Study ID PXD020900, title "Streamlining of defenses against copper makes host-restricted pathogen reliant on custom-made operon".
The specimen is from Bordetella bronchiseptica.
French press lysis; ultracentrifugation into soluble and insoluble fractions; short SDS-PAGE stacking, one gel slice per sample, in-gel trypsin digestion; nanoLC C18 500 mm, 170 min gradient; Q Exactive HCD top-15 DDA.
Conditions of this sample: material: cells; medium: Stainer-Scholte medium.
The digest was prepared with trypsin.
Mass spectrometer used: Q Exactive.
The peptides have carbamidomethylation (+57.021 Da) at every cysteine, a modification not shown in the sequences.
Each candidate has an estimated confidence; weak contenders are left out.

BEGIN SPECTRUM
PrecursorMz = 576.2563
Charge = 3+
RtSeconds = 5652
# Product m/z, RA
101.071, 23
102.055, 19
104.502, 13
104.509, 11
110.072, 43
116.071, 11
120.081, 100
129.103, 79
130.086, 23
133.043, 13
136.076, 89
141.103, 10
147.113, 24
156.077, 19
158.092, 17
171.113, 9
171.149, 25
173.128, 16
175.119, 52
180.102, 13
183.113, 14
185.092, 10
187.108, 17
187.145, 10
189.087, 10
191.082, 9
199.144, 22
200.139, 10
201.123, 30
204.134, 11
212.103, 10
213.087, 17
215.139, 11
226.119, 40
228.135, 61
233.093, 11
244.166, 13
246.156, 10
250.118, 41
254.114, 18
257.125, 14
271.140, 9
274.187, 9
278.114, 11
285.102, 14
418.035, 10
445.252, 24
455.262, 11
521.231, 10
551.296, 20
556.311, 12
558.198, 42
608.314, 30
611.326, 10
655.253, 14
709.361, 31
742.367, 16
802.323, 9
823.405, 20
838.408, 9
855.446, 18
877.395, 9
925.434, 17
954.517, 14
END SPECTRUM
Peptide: M(+15.99)HASDPFSETYAQAR
Estimated confidence: 99%
Modified residues: oxidation on M1 | Calculated monoisotopic mass: 1725.7417 Da | Mass error: +3.1 ppm | Bond coverage: 10 of 14 | Organism: Bordetella bronchiseptica | Order not fixed by the main ion series: M1-H2, A3-D5, A12-Q13
Peak annotations: {"imm. Q": 101.07, "imm. E": 102.06, "imm. H": 110.07, "imm. F": 120.08, "imm. Y": 136.08, "y1-NH3": 158.09, "y1": 175.12, "b4-H2O++": 213.09, "y2": 246.16, "int AQA": 271.14, "b2": 285.10, "y4": 445.25, "b5": 558.20, "y5": 608.31, "b6": 655.25, "y6": 709.36, "b7": 802.32, "y7": 838.41, "y8": 925.43}